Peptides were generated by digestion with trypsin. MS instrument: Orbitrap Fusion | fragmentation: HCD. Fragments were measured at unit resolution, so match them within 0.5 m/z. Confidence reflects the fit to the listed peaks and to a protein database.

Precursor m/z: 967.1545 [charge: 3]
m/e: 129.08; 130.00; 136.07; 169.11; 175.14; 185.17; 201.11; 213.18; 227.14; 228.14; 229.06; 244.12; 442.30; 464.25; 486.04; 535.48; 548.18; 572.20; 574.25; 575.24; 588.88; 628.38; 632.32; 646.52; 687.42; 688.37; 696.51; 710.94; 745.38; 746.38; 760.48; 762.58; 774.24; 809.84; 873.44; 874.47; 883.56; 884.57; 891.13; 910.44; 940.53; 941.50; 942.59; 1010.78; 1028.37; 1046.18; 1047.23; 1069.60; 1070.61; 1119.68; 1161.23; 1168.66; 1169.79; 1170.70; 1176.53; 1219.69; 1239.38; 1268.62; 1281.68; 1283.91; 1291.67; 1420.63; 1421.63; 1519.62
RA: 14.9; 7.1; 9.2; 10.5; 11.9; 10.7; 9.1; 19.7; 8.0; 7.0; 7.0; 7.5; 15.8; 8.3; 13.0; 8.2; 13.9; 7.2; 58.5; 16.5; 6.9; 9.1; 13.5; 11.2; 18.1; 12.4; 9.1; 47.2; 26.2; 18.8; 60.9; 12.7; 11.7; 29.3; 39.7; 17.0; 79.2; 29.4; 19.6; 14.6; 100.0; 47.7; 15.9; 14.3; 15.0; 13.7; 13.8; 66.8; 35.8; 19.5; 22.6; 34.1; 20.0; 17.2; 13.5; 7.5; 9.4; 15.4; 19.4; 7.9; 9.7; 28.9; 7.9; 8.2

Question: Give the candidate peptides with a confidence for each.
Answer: (pyro)-QHQSPALQSTDDEVVLVEGPVLPQSSR (very high)

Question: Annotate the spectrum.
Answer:
| m/z | ion |
|---|---|
| 175.14 | y1 |
| 244.12 | y2-H2O |
| 442.30 | y8++ |
| 464.25 | b4 |
| 535.48 | y10++ |
| 574.25 | y5 |
| 575.24 | y5 13C |
| 588.88 | b11++ |
| 632.32 | b6 |
| 646.52 | b12++ |
| 687.42 | y6 |
| 710.94 | b13++ |
| 745.38 | b7 |
| 760.48 | b14++ |
| 809.84 | b15++ |
| 873.44 | b8 |
| 874.47 | b8 13C |
| 883.56 | y8 |
| 884.57 | y8 13C |
| 940.53 | y9 |
| 941.50 | y9 13C |
| 1069.60 | y10 |
| 1070.61 | y10 13C |
| 1161.23 | y22-H2O++ |
| 1168.66 | y11 |
| 1169.79 | y11 13C |
| 1176.53 | b11 |
| 1281.68 | y12 |
| 1291.67 | b12 |
| 1420.63 | b13 |
| 1421.63 | b13 13C |
| 1519.62 | b14 |

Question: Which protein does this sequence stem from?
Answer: NFATC2-interacting protein (Nfatc2ip, O09130), residues 230 to 256.

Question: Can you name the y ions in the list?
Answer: y1, y5, y6, y8, y9, y10, y11 and y12.